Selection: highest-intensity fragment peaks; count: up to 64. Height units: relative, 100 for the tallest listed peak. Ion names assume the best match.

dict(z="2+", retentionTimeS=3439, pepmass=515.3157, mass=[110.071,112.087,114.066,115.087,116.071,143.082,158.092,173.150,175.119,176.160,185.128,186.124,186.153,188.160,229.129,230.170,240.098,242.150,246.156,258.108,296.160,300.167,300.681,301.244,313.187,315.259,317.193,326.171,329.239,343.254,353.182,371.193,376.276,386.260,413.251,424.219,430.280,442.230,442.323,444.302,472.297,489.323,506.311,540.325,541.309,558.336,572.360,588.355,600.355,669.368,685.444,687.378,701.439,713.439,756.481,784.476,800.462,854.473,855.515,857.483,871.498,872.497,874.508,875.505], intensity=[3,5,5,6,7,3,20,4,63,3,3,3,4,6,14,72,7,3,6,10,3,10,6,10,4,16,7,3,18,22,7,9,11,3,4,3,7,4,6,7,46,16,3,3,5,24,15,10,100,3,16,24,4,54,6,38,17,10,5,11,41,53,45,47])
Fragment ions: 175.12 -> y1 +R, 246.16 -> y2 +A, 317.19 -> y3 +A, 430.28 -> y4 +L, 558.34 -> y5 +Q, 687.38 -> y6 +E, 343.25 -> b1 +[+229.1629]-L, 472.30 -> b2 +E, 600.36 -> b3 +Q, 713.44 -> b4 +L, 784.48 -> b5 +A, 855.52 -> b6 +A, 158.09 -> y1-NH3, 229.13 -> y2-NH3, 300.17 -> y3-NH3, 413.25 -> y4-NH3, 541.31 -> y5-NH3, 669.37 -> y6-H2O, 315.26 -> a1, 444.30 -> a2, 572.36 -> a3, 685.44 -> a4, 756.48 -> a5, 506.31 -> p-H2O++, 115.09 -> int(AA-CO), 143.08 -> int(AA), 185.13 -> int(LA), 240.10 -> int(EQ-H2O), 242.15 -> int(QL), 258.11 -> int(EQ), 313.19 -> int(QLA), 353.18 -> int(EQL-H2O), 371.19 -> int(EQL), 442.23 -> int(EQLA), 112.09 -> immonium R-NH3, 230.17 -> tag ion
Likeliest peptide: [+229.1629]-LEQLAAR (confidence 99%)
PTMs: a TMT 6/10/11-plex tag on the N-terminus
Molecular formula: C42[13C]4H81N12[15N]O13
Calculated monoisotopic mass: 1028.6181 Da
Matched intensity: 65%
Cleavages seen: 6 of 6
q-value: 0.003
Source protein: Spectrin beta chain (Sptbn2, Q68FG2)
Species: Mus musculus
Stretches of unproven order: none

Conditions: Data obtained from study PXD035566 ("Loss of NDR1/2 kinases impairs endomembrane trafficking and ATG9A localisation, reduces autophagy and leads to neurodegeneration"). The specimen is from Mus musculus. Recorded for this sample: strain: C57BL/6J background; material: hippocampus; time: postnatal day 20; extract: total proteome (phospho-enrichment flow-through), high-pH reversed-phase fraction; tmt mix: 5 control and 5 Ndr1/2 double knockout hippocampi; fraction: high-pH fraction 4. Peptides were generated by digestion with trypsin. Instrument: Orbitrap Eclipse (fragmentation by HCD).